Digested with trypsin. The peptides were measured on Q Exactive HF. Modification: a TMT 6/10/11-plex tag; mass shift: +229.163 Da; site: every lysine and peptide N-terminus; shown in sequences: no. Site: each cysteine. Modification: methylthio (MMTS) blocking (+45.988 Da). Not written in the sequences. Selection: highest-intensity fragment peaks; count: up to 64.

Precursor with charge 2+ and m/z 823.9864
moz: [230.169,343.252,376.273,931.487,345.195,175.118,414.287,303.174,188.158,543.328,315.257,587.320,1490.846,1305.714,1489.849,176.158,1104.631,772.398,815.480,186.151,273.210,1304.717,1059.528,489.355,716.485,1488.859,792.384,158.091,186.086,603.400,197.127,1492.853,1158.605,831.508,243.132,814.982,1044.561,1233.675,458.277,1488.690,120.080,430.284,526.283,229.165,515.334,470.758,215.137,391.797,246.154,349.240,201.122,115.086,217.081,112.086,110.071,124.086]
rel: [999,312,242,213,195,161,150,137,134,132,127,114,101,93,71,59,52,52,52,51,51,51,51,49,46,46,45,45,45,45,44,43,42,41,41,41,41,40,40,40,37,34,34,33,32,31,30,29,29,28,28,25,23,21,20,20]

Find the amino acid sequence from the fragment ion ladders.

Neutral precursor mass: 1645.958 Da, from m/z 823.9864 at charge 2+.

y ladder, read from the C-terminal end, beginning with water plus a proton (19.018):
y1 376.273: +357.255 = K(+229.16)
y2 489.355: +113.082 = L/I
y3 603.400: +114.045 = N
y4 716.485: +113.085 = L/I
y5 831.508: +115.023 = D
y(n) 1104.631: +273.123 = tentatively S + W, order unknown
y(n) 1233.675: +129.044 = E
y(n) 1304.717: +71.042 = A
Last y -> MH+ (whole peptide): 342.25 = L/I with the terminal +229.16

From a start of one proton (1.007), the b ions read from the N-terminal end:
b1 343.252: +342.245 = L/I with the terminal +229.16
b2 414.287: +71.035 = A
b3 543.328: +129.041 = E
b(n) 931.487: +388.159 = an open gap
b(n) 1044.561: +113.074 = L/I
b(n) 1158.605: +114.044 = N
From the final b ion to the full peptide (MH+, water subtracted): 470.35 = tentatively K(+229.16) + L/I, order unknown

Sequence with mass gaps: LAE[gap 273.123]DLNLK. Mass does not tell L from I, so L stands for either.

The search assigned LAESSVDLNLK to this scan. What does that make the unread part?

SSV weighs 273.132, for the gap of 273.123.
The peptide's calculated mass is 1645.966 Da.

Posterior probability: 99%
Ions assigned: intact tag = 230.169, a1 = 315.257, b1 = 343.252, y1 = 376.273, b2 = 414.287, y2 = 489.355, a3 = 515.334, b3 = 543.328, y3 = 603.400, y4 = 716.485, p-H2O(2+) = 814.982, p-NH3(2+) = 815.480, y5 = 831.508, b7 = 931.487, b8 = 1044.561, y8 = 1104.631, b9 = 1158.605, y9 = 1233.675, y10 = 1304.717